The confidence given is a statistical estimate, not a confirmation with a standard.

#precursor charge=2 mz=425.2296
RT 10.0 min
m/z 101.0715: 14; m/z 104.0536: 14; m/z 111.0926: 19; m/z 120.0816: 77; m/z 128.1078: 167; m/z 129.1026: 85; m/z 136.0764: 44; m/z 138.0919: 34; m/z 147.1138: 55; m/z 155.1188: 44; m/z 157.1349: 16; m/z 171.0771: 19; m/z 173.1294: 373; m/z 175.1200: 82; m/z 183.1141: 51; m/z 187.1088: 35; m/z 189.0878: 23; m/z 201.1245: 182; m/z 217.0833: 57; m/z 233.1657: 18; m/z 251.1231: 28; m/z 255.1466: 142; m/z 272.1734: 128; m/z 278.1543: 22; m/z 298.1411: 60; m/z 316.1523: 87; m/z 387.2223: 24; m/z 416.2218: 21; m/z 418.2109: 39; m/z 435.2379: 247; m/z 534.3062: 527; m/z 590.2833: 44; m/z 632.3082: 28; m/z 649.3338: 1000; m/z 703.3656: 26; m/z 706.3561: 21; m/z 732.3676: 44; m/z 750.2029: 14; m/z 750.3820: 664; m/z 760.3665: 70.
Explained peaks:
y1+ 175.12
y2+ 272.17
y3+ 435.24
y4+ 534.31
y5+ 649.33
y6+ 750.38
b2+ 201.12
b3+ 316.15
y2-NH3+ 255.15
y3-NH3+ 418.21
y5-NH3+ 632.31
y6-H2O+ 732.37
b2-H2O+ 183.11
b3-H2O+ 298.14
a2+ 173.13
prec-H2O++ 416.22
int. TD-CO 189.09
int. TD 217.08
Imm-Y 136.08
Top candidate: VTDVYPR [high]
Mods: none
Chemical formula: C38H60N10O12
Calculated monoisotopic mass: 848.4392 Da
Bonds covered: 6 of 6
Neutral mass: 848.445 Da

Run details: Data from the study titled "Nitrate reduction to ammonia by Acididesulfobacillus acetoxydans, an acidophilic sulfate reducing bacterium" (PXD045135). The sample derives from Acididesulfobacillus acetoxydans. Recorded for this sample: strain: DSM 29876; material: cells; medium: anoxic basal medium with glycerol and yeast extract; time: mid-exponential phase; treatment: nitrate as electron acceptor (20 mM nitrate). Enzyme: trypsin. These are HCD spectra acquired on Orbitrap Exploris 480.